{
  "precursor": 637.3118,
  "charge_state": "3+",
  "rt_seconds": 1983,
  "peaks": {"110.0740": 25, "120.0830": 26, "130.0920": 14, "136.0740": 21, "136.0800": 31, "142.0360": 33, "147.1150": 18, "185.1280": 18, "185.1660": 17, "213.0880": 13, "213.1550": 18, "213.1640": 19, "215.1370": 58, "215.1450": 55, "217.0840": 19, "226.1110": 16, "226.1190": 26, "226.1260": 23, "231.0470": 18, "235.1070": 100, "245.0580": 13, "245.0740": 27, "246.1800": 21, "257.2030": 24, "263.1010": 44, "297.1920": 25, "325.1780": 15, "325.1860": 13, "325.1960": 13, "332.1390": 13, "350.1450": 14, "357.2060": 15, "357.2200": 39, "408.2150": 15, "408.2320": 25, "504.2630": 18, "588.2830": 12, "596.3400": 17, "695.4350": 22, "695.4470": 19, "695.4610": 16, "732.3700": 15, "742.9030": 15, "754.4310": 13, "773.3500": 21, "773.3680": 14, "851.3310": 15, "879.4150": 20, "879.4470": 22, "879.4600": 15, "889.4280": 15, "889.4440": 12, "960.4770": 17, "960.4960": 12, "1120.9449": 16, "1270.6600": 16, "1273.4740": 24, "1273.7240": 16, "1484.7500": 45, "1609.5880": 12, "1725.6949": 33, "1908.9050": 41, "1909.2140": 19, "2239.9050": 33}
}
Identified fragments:
| m/z | ion |
|---|---|
| 215.1370 | y2 |
| 889.4440 | y8 |
| 960.4770 | y9 |
| 1484.7500 | y15 |
| 742.9030 | y15²⁺ |
| 263.1010 | b2 |
| 235.1070 | a2 |
| 226.1190 | int(PGA) |
| 325.1860 | int(PGAV) |
| 120.0830 | immonium F |
| 136.0740 | immonium Y |
Peptide candidates: {"DFYPGAVTVAWKADSSPV": "highly likely"}
PTMs: none
Calculated mass: 1908.9258 Da
Matched intensity: 26%
Bond coverage: 5 of 17
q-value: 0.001
Residues the ladder does not order: D1-F2, P4-V9, W11-S16, P17-V18

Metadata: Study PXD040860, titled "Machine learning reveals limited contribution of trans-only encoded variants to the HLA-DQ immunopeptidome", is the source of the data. organism=Homo sapiens. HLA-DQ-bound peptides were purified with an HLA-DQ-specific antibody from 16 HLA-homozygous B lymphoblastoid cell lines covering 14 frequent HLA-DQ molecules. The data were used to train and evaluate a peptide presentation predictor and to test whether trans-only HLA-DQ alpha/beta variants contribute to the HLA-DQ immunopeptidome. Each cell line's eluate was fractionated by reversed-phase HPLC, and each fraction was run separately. The sample: run type: fraction series; strain: IHW09084; material: HLA-homozygous B lymphoblastoid cells; medium: RPMI with 15% fetal bovine serum and sodium pyruvate; extract: HLA-DQ-bound peptides (SPVL3 antibody affinity eluate); fraction: RP-HPLC fraction 24. The peptides were analyzed without enzymatic digestion. What were the spectra measured on? TripleTOF 5600.